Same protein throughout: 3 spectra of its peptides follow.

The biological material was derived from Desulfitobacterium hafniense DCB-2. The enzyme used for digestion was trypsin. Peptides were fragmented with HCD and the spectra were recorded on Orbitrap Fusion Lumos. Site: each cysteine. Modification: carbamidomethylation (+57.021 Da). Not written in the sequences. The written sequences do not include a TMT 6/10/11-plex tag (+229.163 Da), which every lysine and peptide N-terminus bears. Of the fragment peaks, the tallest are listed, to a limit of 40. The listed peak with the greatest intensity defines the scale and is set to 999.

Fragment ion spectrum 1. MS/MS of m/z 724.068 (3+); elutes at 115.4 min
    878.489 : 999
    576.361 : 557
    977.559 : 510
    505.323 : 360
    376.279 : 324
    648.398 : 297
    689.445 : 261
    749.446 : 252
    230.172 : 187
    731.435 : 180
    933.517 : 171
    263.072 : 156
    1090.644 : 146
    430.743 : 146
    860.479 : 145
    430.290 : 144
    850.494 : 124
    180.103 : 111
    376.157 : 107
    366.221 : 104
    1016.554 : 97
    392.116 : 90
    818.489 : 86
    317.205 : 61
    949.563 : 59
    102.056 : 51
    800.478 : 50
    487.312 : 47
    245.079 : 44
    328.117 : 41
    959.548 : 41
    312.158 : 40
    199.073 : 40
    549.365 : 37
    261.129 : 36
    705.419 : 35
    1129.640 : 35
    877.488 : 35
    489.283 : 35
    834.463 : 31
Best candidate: SLFATEVLM[Oxidation]DELAEK
Probability correct: 0.99
Also possible: none in contention
What each peak is:
376.279,y1+
505.323,y2+
576.361,y3+
689.445,y4+
818.489,y5+
933.517,y6+
317.205,b1+
430.290,b2+
648.398,b4+
749.446,b5+
878.489,b6+
977.559,b7+
1090.644,b8+
487.312,y2-H2O+
800.478,y5-H2O+
1016.554,y7-CH4SO+
1129.640,y8-CH4SO+
731.435,b5-H2O+
860.479,b6-H2O+
959.548,b7-H2O+
549.365,a3+
850.494,a6+
949.563,a7+
245.079,int. DE
261.129,int. LM[Oxidation]
263.072,int. M[Oxidation]D
376.157,int. LM[Oxidation]D
392.116,int. M[Oxidation]DE
102.056,immonium E
230.172,whole tag

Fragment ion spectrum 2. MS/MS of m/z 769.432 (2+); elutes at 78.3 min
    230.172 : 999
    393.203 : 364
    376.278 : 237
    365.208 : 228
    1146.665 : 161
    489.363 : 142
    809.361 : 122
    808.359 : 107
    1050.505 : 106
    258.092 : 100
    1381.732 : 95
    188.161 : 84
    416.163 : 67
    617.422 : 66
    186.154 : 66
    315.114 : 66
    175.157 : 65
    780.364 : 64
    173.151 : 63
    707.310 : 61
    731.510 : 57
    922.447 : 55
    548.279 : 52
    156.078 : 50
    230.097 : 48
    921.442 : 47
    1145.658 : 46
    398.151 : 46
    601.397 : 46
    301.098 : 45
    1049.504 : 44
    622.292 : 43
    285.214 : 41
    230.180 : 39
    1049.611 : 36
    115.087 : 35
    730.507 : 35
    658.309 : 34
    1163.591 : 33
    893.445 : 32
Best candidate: M[Dioxidation]PCGTLQLK
Probability correct: 0.90
Also possible: none in contention
What each peak is:
376.278,y1+
489.363,y2+
617.422,y3+
730.507,y4+
1145.658,y8+
393.203,b1+
707.310,b4+
808.359,b5+
921.442,b6+
1049.504,b7+
365.208,a1+
622.292,a3+
780.364,a5+
893.445,a6+
315.114,int. PCG
416.163,int. PCGT
230.172,whole tag
922.447,b6+ 13C

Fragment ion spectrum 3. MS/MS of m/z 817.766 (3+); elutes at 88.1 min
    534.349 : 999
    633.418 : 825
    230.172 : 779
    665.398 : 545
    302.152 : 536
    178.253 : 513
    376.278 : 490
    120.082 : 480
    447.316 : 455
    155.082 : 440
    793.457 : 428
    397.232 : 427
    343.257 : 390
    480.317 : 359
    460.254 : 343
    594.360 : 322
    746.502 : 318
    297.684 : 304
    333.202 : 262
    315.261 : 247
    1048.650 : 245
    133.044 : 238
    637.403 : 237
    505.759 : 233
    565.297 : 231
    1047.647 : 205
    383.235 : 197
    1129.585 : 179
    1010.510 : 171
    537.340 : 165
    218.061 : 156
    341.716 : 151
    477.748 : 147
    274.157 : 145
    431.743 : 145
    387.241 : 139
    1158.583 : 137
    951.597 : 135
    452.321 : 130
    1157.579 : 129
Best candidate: IHGGAQCGFCSPGFIVSAK
Probability correct: 0.99
Also possible: none in contention
What each peak is:
376.278,y1+
447.316,y2+
534.349,y3+
633.418,y4+
746.502,y5+
1047.647,y8+
343.257,b1+
480.317,b2+
537.340,b3+
594.360,b4+
297.684,b4++
665.398,b5+
333.202,b5++
793.457,b6+
397.232,b6++
1010.510,b8+
505.759,b8++
1157.579,b9+
315.261,a1+
452.321,a2+
637.403,a5+
1129.585,a9+
155.082,int. PG
218.061,int. CG
302.152,int. PGF
120.082,immonium F
133.044,immonium C(cam)
230.172,whole tag
1048.650,y8+ 13C
1158.583,b9+ 13C

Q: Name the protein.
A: Aldehyde oxidase and xanthine dehydrogenase molybdopterin binding (Dhaf_3146, B8G1B6).

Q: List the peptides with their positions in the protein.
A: IHGGAQCGFCSPGFIVSAK (94-112), MPCGTLQLK (203-211), SLFATEVLMDELAEK (541-555).

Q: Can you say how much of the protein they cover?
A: Of 910 residues, they cover 43 (5%).